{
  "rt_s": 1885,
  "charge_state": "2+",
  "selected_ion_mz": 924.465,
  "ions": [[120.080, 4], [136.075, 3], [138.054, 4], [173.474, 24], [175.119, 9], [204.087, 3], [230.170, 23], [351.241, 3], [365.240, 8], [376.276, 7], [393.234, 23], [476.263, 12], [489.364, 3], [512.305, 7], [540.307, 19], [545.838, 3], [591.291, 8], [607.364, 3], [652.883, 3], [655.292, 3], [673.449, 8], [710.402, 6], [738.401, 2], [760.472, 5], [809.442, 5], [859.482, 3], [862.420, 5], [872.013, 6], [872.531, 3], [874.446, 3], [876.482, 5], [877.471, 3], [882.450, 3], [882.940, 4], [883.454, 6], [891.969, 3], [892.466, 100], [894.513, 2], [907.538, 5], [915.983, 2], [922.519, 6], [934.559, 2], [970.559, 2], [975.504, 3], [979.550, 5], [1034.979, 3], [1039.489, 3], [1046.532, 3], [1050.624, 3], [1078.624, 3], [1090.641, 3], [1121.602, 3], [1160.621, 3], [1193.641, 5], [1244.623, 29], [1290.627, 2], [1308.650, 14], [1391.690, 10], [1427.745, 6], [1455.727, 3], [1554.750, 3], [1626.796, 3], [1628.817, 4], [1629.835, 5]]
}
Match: (+229.16)-YFPTALGVDDFM(+15.99)AR - 0.99
Molecular formula: C82[13C]4H127N18[15N]O24S
Monoisotopic mass: 1846.9127 Da
Backbone bonds with an ion: 11 of 13
Measured neutral mass: 1846.915 Da
Identified fragments:
120.080,F immonium
136.075,Y immonium
175.119,y1
230.170,whole tag
365.240,a1
393.234,b1
476.263,y4-CH4SO
512.305,a2
540.307,b2
591.291,y5-CH4SO
655.292,y5
738.401,b4
809.442,b5
892.466,p-CH4SO(2+)
922.519,b6
979.550,b7
1039.489,y9
1046.532,y10-CH4SO
1050.624,a8
1078.624,b8
1193.641,b9
1244.623,y12-CH4SO
1290.627,y12-H2O
1308.650,b10
1391.690,y13-CH4SO
1427.745,a11
1455.727,b11

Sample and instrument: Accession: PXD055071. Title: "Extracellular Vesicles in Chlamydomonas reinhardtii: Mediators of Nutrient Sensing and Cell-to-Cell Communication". The analysed material came from Chlamydomonas reinhardtii. Conditions of this sample: material: extracellular vesicles from culture medium. Digestion protease: trypsin. Measured on Orbitrap Fusion (HCD).